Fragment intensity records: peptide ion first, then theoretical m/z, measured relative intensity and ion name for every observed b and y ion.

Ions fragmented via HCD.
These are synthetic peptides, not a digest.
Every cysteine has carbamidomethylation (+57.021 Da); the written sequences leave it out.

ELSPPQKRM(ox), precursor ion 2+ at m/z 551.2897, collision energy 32
166.053 100 y1
243.134 170 b2
330.166 50 b3
338.184 160 y5++
386.710 999 y6++
430.226 330 y7++
468.767 50 b8++
486.768 40 y8++
578.308 50 y4
675.361 410 y5
772.413 420 y6
859.445 260 y7

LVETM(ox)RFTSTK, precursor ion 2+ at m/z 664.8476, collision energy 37
147.113 684 y1
213.160 999 b2
248.160 462 y2
335.193 278 y3
342.202 111 b3
436.240 130 y4
494.250 111 y8++
558.771 166 y9++
583.309 111 y5
608.306 185 y10++
739.410 166 y6
746.387 37 b6
886.445 166 y7
987.493 278 y8
1081.535 74 b9
1116.535 351 y9
1182.582 37 b10
1215.604 92 y10

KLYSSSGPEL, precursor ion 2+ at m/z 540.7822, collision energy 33
132.102 529 y1
242.186 60 b2
261.145 30 y2
358.197 270 y3
405.250 160 b3
410.714 20 b8++
415.219 80 y4
492.282 80 b4
502.251 40 y5
579.314 60 b5
589.283 20 y6
666.346 90 b6
676.315 20 y7
723.367 999 b7
820.420 30 b8
949.463 460 b9

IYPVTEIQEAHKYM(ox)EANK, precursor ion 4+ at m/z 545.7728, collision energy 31
147.113 130 y1
261.156 110 y2
277.155 310 b2
332.193 80 y3
369.847 20 y9+++
450.218 50 y7++
455.547 10 y11+++
461.235 70 y4
493.242 30 y12+++
518.748 130 y8++
536.256 30 y13+++
554.266 120 y9++
569.938 160 y14+++
602.961 30 y15+++
618.788 140 y10++
635.312 569 y16+++
682.817 150 y11++
689.667 40 y17+++
703.366 30 b6
739.359 230 y12++
771.334 110 y6
803.880 190 y13++
854.404 999 y14++
899.429 90 y7
903.938 230 y15++
1036.488 50 y8
1107.525 30 y9
1236.568 10 y10
1364.626 10 y11

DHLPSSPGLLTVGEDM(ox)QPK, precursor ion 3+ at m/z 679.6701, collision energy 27
147.113 10 y1
244.166 80 y2
253.093 80 b2
366.177 140 b3
372.224 20 y3
396.188 40 b8++
410.679 20 y7++
452.730 160 b9++
460.213 100 y8++
509.272 140 b10++
510.737 50 y9++
519.260 60 y4
550.262 20 b5
559.796 150 b11++
567.279 30 y10++
609.330 30 b12++
634.286 90 y5
637.294 70 b6
637.841 10 b13++
700.858 20 y13++
763.329 140 y6
791.368 190 b8
820.351 999 y7
836.417 20 y16++
904.452 360 b9
919.419 250 y8
1017.536 160 b10
1020.467 280 y9
1118.584 50 b11
1133.551 40 y10
1217.652 10 b12

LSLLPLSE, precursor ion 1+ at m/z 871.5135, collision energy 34
148.060 10 y1
201.123 110 b2
235.092 190 y2
314.207 250 b3
348.177 70 y3
427.292 50 b4
445.229 999 y4
524.344 40 b5
558.313 80 y5
637.428 20 b6

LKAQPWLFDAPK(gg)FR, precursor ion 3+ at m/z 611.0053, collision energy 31
175.119 40 y1
242.186 90 b2
313.223 30 b3
322.187 60 y2
331.193 559 y4++
362.711 110 b6++
366.711 140 y5++
419.253 30 b7++
441.282 110 b4
492.787 20 b8++
497.759 50 y7++
538.335 30 b5
550.300 20 b9++
564.325 80 y3
585.819 20 b10++
661.378 999 y4
695.867 150 y10++
724.414 210 b6
732.415 400 y5
837.498 290 b7
847.442 579 y6
859.462 30 y13++
984.567 30 b8
994.510 500 y7
1099.594 110 b9
1107.595 130 y8
1170.631 50 b10
1390.727 30 y10

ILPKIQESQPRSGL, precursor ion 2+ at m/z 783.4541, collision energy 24
227.175 30 b2
529.309 70 y5
565.407 40 b5
621.844 10 y11++
657.368 10 y6
670.370 999 y12++
726.912 60 y13++
744.400 30 y7
822.508 10 b7
873.442 30 y8
1001.501 50 y9
1037.599 20 b9
1114.585 50 y10
1339.733 50 y12